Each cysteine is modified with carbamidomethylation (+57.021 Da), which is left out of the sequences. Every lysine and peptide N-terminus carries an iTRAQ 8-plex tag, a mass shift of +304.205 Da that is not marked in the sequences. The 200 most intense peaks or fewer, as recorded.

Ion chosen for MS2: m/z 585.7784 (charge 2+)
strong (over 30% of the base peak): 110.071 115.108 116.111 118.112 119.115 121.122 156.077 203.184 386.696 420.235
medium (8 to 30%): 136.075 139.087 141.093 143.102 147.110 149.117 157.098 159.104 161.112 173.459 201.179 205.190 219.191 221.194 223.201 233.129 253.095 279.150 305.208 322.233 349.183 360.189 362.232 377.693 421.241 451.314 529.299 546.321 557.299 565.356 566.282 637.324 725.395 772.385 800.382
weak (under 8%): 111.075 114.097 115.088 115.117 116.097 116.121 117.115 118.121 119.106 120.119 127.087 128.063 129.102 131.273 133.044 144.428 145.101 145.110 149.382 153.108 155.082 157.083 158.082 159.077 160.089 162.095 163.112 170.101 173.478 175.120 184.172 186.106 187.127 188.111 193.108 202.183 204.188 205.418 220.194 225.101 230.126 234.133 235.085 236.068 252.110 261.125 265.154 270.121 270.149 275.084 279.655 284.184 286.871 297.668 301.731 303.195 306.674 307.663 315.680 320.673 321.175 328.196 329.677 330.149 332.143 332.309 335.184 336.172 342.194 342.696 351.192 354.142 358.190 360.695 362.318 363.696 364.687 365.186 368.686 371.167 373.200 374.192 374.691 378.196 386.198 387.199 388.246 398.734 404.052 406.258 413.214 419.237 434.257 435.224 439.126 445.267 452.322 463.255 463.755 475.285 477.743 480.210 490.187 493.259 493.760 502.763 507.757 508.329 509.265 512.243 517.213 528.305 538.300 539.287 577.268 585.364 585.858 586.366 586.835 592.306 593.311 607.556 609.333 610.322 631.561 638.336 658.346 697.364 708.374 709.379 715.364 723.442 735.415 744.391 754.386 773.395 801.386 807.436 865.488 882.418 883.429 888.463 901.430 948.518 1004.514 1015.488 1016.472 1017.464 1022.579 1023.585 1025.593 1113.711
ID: TCAYTNH
Match probability: 98%
Also possible: none
Elemental formula: C42[13C]7H75N14[15N]O16S
Calculated monoisotopic mass: 1169.5442 Da
Mass error: -1.7 ppm
Share of listed intensity explained: 43%
Cleavages seen: 6 of 6
Measured neutral mass: 1169.542 Da
Termini: one end was not made by the enzyme
Explained peaks:
156.077 y1 +H
270.121 y2 +N
371.167 y3 +T
406.258 b1 +T
566.282 b2 +C
637.324 b3 +A
800.382 b4 +Y
901.430 b5 +T
1015.488 b6 +N
252.110 y2-H2O
253.095 y2-NH3
354.142 y3-NH3
883.429 b5-H2O
538.300 a2
609.333 a3
577.268 prec-NH3^2+
110.071 H immonium
133.044 C(cam) immonium
136.075 Y immonium
115.108 tag reporter
115.117 tag reporter
116.111 tag reporter
116.121 tag reporter
117.115 tag reporter
118.112 tag reporter
118.121 tag reporter
119.106 tag reporter
119.115 tag reporter
120.119 tag reporter
121.122 tag reporter
111.075 H immonium iso1
801.386 b4 iso1

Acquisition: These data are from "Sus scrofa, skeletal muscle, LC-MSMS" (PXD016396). Sample source (organism): Sus scrofa domesticus. The sample: run type: fraction series; strain: Duroc x Landrace x Large White crossbred; material: longissimus dorsi skeletal muscle; multiplexed diets: control (1.31% lysine), lysine deficiency (0.83% lysine), lysine rescue, pooled reference; fraction: 8. The proteins were cleaved with trypsin. MS2 spectra: HCD, acquired on Orbitrap Fusion.